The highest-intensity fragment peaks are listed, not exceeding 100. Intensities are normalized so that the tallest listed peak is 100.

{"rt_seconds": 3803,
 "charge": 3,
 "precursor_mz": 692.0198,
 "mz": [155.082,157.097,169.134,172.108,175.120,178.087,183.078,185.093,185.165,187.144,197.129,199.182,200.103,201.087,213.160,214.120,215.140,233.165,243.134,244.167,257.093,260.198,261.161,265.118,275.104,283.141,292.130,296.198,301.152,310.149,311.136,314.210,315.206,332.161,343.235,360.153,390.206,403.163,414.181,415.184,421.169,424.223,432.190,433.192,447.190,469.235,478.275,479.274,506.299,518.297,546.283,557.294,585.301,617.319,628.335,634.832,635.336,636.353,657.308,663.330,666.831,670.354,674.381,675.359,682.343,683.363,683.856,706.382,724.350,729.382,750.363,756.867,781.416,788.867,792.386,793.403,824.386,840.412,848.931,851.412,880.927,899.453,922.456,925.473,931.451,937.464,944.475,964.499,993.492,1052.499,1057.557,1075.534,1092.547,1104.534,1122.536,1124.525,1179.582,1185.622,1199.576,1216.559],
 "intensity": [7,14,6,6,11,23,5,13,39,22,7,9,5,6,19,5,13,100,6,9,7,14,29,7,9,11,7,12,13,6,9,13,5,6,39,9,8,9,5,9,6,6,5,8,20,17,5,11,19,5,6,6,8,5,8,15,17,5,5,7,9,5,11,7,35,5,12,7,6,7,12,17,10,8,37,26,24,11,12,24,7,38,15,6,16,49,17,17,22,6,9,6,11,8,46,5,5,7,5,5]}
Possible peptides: {"VITIAEDVSGM(+15.99)PASC(+57.02)RPVR": "90%"}
Mods: oxidation on M11 and carbamidomethylation on C15
Monoisotopic mass: 2073.0347 Da
Intensity explained: 24%
Backbone bonds with an ion: 7 of 18
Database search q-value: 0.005
Organism: Bombyx mori
Neutral mass: 2073.038 Da
Order taken from the database: V1-I2, V8-V18
Fragment ions:
* 185.165 = a2
* 899.453 = y17-CH4SO(2+)
* 792.386 = y15-CH4SO(2+)
* 824.386 = y15(2+)
* 213.160 = b2
* 635.336 = y12-CH4SO(2+) iso1
* 756.867 = y14-CH4SO(2+)
* 931.451 = y17(2+)
* 634.832 = y12-CH4SO(2+)
* 314.210 = b3
* 296.198 = b3-H2O
* 848.931 = y16-CH4SO(2+)
* 175.120 = y1
* 666.831 = y12(2+)
* 788.867 = y14(2+)
* 880.927 = y16(2+)
* 925.473 = y8-NH3
* 724.350 = y13(2+)
* 670.354 = y5-NH3
* 1216.559 = y11-NH3
Likely co-fragmented peptide: SPFDPPDAPDTPK, charge 2, m/z 692.33; its peaks: b2 185.093, y2 244.167, b3 332.161, b4 447.190, y5 557.294, y6 628.335, y8 840.412, y9 937.464, y10 1052.499

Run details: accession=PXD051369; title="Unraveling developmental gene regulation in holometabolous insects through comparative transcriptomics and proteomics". organism=Bombyx mori. Sample conditions: material: whole animal; time: pupa, day 3 post-pupation; stage: pupa. Proteolytic enzyme: trypsin. The instrument was Orbitrap Exploris 480, and the fragmentation method was HCD.